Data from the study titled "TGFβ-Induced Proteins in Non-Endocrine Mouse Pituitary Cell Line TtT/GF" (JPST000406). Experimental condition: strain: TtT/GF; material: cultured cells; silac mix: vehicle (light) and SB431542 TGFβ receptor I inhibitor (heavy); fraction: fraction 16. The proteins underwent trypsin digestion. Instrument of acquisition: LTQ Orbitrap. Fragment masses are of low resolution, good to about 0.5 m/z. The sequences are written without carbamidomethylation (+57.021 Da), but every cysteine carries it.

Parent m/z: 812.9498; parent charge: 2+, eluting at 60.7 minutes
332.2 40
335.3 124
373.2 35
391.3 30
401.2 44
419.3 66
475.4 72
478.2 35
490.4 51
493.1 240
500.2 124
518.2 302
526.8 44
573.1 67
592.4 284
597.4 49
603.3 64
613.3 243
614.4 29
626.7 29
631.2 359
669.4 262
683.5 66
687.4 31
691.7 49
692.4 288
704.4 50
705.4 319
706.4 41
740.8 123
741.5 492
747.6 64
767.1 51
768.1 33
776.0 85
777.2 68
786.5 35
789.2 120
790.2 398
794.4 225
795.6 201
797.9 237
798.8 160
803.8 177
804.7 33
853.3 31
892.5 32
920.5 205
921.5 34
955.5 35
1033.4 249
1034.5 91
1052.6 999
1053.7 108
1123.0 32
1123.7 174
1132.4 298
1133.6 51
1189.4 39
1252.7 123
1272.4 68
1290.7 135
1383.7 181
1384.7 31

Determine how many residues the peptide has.
It contains 15 residues.

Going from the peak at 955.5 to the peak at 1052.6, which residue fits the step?
Peak-to-peak difference 97.1; matches proline (P), residue mass 97.1.

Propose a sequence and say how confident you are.
- LQMEAPHIIVGTPGR(+6) (prob. 99%)

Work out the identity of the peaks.
y3 335.3
b3 373.2
y4-NH3 419.3
y9++ 478.2
y5 493.1
y10++ 526.8
y6 592.4
y7-H2O 687.4
y13++ 692.4
y7 705.4
y7 isotope 706.4
precursor-H2O++ 803.8
a8 892.5
b8 920.5
b8 isotope 921.5
y9 955.5
b9 1033.4
b9 isotope 1034.5
y10 1052.6
y10 isotope 1053.7
y11 1123.7
y12 1252.7
b12 1290.7
y13 1383.7
y13 isotope 1384.7

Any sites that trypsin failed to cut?
None were missed.

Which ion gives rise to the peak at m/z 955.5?
The peak at m/z 955.5 is assigned to y9, which represents the last 9 residues (HIIVGTPGR), charge 1+.